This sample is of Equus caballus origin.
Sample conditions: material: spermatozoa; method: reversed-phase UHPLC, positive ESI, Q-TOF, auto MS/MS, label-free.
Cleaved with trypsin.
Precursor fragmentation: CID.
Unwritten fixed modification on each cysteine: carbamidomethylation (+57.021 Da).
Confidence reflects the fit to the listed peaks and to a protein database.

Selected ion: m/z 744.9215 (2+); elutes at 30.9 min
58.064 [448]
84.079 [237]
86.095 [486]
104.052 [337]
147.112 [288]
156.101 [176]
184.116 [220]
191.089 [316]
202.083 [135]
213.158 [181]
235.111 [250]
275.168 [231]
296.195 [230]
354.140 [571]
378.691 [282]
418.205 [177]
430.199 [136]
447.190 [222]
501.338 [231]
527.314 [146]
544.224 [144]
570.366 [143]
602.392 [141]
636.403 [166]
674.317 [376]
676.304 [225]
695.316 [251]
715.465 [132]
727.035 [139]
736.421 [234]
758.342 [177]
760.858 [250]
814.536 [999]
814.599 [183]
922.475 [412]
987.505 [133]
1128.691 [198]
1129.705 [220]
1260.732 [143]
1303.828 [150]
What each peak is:
84.079 imm. K-NH3
86.095 imm. L/I
104.052 imm. M
147.112 y1
275.168 y2
447.190 b4
501.338 y4
602.392 y5
674.317 b6
715.465 y6
814.536 y7
987.505 b9
1128.691 y10
Proposed sequence: LDMSNIVLTLIQK at M+1 85%
Modifications: none | Molecular formula: C66H118N16O20S | Calculated monoisotopic mass: 1486.8429 Da | Residues the ladder does not order: L1-M3, N5-I6